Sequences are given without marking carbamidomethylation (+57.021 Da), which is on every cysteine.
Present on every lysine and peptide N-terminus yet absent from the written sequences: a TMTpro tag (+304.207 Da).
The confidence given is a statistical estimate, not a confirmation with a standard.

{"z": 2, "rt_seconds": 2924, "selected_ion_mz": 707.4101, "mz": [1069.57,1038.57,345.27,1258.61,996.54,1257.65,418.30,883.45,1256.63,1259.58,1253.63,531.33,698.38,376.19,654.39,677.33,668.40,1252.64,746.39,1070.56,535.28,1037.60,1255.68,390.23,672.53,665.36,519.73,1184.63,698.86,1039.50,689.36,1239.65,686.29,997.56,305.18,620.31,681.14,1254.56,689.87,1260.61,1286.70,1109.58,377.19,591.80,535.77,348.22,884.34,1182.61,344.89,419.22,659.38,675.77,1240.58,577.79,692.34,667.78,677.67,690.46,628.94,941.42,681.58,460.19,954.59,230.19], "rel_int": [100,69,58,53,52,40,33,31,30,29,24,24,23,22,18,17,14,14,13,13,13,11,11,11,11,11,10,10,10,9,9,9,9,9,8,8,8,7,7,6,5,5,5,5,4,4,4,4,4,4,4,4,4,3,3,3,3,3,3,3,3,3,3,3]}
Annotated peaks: 1069.57 = b(7), 345.27 = y(3), 996.54 = y(9), 418.30 = b(1), 883.45 = b(5), 531.33 = y(5), 698.38 = p-H2O 2+, 668.40 = y(6), 746.39 = b(4), 1070.56 = b(7) isotope, 535.28 = b(7) 2+, 390.23 = a(1), 1239.65 = b(9), 997.56 = y(9) isotope, 884.34 = b(5) isotope, 419.22 = b(1) isotope, 1240.58 = b(9) isotope, 460.19 = y(4), 954.59 = b(6)
Hits:
#1 ITVQHADVAR (0.65)
#2 ITVQHDAVAR (0.05)

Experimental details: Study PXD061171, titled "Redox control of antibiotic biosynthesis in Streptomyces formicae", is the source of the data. The sample comes from Streptomyces formicae. Conditions of this sample: material: whole-cell biomass; medium: SFM agar; time: 5 days growth. The digesting enzyme was trypsin. Spectra from Orbitrap Eclipse, fragmentation method CID. Fragment tolerance: 0.5 m/z.